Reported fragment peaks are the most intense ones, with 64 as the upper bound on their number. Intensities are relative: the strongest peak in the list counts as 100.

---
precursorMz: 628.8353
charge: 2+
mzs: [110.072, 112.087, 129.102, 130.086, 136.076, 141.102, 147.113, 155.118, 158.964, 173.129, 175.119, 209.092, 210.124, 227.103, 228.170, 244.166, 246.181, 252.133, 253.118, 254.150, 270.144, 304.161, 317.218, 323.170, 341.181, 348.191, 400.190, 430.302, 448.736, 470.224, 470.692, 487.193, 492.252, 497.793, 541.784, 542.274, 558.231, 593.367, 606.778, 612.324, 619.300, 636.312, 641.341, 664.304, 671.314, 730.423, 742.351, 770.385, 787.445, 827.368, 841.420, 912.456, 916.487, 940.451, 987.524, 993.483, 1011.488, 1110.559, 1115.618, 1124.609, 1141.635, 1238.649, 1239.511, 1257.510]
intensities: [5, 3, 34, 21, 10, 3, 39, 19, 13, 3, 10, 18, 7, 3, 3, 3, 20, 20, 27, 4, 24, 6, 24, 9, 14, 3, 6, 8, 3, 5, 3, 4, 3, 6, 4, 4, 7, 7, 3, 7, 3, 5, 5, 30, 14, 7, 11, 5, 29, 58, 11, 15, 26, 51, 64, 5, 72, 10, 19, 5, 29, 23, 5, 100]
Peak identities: 110.072 (immonium H) | 129.102 (y1-H2O) | 130.086 (y1-NH3) | 136.076 (immonium Y) | 147.113 (y1) | 228.170 (y2-H2O) | 246.181 (y2) | 252.133 (b2-H2O) | 253.118 (b2-NH3) | 270.144 (b2) | 317.218 (y3) | 323.170 (b3-H2O) | 341.181 (b3) | 348.191 (int YIA) | 430.302 (y4) | 470.224 (b4) | 487.193 (int EGHY) | 593.367 (y5) | 636.312 (a6) | 664.304 (b6) | 730.423 (y6) | 787.445 (y7) | 827.368 (b7) | 912.456 (a8) | 916.487 (y8) | 940.451 (b8) | 987.524 (y9) | 993.483 (b9-H2O) | 1011.488 (b9) | 1110.559 (b10) | 1115.618 (y10)
Call: [Delta:H(2)C(2)]-DKAEGHYIAVK [very likely, 90%]
Monoisotopic mass: 1255.6561 Da | Precursor error: -0.0 ppm | Bond coverage: 10 of 10 | Protein: Uncharacterized protein (NVIE_001500, A0A060HFG1) | Organism: Nitrososphaera viennensis | Order not fixed by the main ion series: none

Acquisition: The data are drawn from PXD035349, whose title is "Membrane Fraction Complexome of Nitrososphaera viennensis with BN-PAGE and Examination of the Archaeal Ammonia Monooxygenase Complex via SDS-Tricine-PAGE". Organism of origin: Nitrososphaera viennensis EN76. Membrane fractions were isolated by ultracentrifugation, solubilised with DDM and separated by 3-12% BN-PAGE or 15% SDS-Tricine-PAGE. Gel bands were reduced, alkylated and digested with trypsin, chymotrypsin or GluC, then desalted on C18 StageTips. Analysis by nanoLC-MS/MS on a Q Exactive HF-X with HCD. The digesting enzyme was trypsin. Processing: isotope clusters collapsed and converted to charge 1; other peaks left as measured.